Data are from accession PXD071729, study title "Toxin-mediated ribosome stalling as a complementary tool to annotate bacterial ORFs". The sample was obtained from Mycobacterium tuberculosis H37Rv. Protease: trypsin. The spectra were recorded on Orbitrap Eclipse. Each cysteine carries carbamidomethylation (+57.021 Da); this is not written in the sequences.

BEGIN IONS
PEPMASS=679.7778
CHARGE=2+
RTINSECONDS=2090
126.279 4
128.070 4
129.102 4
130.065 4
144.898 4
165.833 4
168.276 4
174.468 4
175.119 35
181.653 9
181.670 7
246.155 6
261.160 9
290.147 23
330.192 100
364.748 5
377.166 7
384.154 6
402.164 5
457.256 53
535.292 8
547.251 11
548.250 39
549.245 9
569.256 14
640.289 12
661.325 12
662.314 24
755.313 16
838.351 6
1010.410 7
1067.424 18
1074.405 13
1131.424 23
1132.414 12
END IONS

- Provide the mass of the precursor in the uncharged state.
  1357.541 Da, obtained as 2 × (m/z − 1.00728).

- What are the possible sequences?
  * AGVGGDM[Oxidation]DACYAR | firm, 99%

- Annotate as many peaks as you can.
  175.119: y1
246.155: y2
569.256: y4
640.289: y5
755.313: y6
1074.405: y9
1131.424: y10
838.351: y7-CH4SO
1067.424: y10-CH4SO

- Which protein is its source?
  Possible lipoprotein peptidase LpqM (lpqM, P96265), residues 483 to 495.

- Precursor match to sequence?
  We calculate m/z 679.7768, so the error is +1.4 ppm.

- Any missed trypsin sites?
  No missed sites.